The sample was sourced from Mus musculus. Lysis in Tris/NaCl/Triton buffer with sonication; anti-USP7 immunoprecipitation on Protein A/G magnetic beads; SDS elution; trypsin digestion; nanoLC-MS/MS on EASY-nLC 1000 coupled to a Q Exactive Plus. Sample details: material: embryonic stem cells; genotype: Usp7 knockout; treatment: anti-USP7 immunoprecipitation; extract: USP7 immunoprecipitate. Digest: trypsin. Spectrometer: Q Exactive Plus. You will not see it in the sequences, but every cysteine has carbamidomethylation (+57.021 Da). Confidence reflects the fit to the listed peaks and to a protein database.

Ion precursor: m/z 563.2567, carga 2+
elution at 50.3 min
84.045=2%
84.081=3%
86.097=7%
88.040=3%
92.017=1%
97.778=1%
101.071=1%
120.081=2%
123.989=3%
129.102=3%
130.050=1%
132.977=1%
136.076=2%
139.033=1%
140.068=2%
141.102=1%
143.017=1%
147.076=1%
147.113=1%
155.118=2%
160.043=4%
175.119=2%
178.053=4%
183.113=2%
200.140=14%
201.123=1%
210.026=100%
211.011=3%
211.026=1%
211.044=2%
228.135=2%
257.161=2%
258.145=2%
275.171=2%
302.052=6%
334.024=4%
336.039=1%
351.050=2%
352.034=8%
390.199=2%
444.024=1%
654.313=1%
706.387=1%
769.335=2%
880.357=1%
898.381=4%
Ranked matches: {"NIEDTYDQK": "99%"}
PTMs: none
Formula: C47H72N12O20
Error: +0.2 ppm
Backbone bonds with an ion: 6 of 8
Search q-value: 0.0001
Source protein: Centriole and centriolar satellite protein OFD1 (Ofd1, Q80Z25)
Position in protein: 337-345
Taxon: Mus musculus
Fragment ions: 84.045 imm(E-H2O), 84.081 imm(K-NH3), 86.097 imm(L/I), 88.040 imm(D), 101.071 imm(Q), 129.102 y1-H2O, 136.076 imm(Y), 147.113 y1, 200.140 a2, 228.135 b2, 257.161 y2-H2O, 258.145 y2-NH3, 275.171 y2, 390.199 y3, 654.313 y5, 769.335 y6, 898.381 y7